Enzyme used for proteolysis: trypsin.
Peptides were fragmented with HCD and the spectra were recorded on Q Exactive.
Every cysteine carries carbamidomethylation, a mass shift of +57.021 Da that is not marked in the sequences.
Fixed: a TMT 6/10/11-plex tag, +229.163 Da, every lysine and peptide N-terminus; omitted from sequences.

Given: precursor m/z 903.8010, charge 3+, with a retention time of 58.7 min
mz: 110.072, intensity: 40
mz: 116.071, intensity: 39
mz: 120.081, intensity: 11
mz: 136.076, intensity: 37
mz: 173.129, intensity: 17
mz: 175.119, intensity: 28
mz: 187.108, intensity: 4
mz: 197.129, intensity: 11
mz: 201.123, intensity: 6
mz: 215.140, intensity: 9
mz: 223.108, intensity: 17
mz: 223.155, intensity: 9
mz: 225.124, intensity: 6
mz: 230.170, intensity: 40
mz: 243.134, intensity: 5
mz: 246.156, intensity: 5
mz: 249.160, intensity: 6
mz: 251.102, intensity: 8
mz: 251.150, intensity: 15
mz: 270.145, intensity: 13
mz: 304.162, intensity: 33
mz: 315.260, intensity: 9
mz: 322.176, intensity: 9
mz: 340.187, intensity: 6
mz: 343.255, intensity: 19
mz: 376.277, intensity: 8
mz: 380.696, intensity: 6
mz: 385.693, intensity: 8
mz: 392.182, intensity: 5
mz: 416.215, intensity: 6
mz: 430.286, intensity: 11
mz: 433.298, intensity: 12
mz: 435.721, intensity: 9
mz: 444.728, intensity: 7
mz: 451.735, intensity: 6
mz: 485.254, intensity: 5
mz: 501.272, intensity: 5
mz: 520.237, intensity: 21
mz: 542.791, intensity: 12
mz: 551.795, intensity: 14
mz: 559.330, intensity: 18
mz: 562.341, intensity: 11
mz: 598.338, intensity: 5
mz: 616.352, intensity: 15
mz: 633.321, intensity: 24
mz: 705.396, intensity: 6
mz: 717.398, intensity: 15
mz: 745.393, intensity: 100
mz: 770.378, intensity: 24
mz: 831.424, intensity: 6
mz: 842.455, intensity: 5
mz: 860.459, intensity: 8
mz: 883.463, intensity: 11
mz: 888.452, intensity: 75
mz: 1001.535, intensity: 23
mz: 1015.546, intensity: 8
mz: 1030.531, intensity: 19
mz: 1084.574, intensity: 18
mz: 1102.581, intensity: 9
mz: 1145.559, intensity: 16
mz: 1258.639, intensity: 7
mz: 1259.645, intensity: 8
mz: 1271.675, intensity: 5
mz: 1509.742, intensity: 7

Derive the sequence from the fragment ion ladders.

Precursor at m/z 903.8010 and 3+, hence neutral mass 2708.381 Da.

y series read C-terminus first; origin at water plus a proton (19.018):
y1 175.119: +156.101 = R
y2 304.162: +129.043 = E
y4 520.237: +216.075 = maybe D + T, or E + S; order not shown
y5 633.321: +113.084 = L/I
y6 770.378: +137.057 = H
y7 883.463: +113.085 = L/I
y8 1030.531: +147.068 = F
y9 1145.559: +115.028 = D
y10 1258.639: +113.080 = L/I
Mass difference, last y ion to MH+: 1450.75 = a stretch that the mass alone does not identify

b series read N-terminus first; origin at a proton (1.007):
b1 343.255: +342.248 = L/I with the terminal +229.16
b2 430.286: +87.031 = S
b3 559.330: +129.044 = E
b4 616.352: +57.022 = G
b5 745.393: +129.041 = E
b6 888.452: +143.059 = E(+14.02)
b7 1001.535: +113.083 = L/I
b8 1102.581: +101.046 = T

Joining the ladders at b 1102.581 and y 1258.639: 349.18 = a stretch that the mass alone does not identify

Combined: LSEGEE[+14.0157]LT<349.18>LDFLHL<216.075>ER. These steps give only the mass of each gap. Each L may be isoleucine.

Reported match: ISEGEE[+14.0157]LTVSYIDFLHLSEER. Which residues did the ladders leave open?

349.18 = VSY (calculated 349.164)
216.075 = SE (calculated 216.075)
The whole peptide comes to 2708.375 Da, against 2708.381 measured.

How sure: fairly confident, 90%
Peak annotations: 745.393 (b5), 888.452 (b6), 230.170 (whole tag), 110.072 (imm. H), 136.076 (imm. Y), 304.162 (y2), 175.119 (y1), 770.378 (y6), 633.321 (y5), 1001.535 (b7), 520.237 (y4), 343.255 (b1), 1030.531 (y8), 1084.574 (b8-H2O), 559.330 (b3), 223.108 (SY-CO internal), 173.129 (TV-CO internal), 1145.559 (y9), 616.352 (b4), 251.150 (LH internal), 717.398 (a5), 197.129 (LT-H2O internal), 883.463 (y7), 430.286 (b2), 120.081 (imm. F), 1102.581 (b8), 223.155 (LH-CO internal), 215.140 (LT internal), 315.260 (a1), 1259.645 (y10 13C), 251.102 (SY internal), 385.693 (y6 2+), 860.459 (a6), 1258.639 (y10), 201.123 (TV internal), 598.338 (b4-H2O), 392.182 (YID internal), 187.108 (VS internal)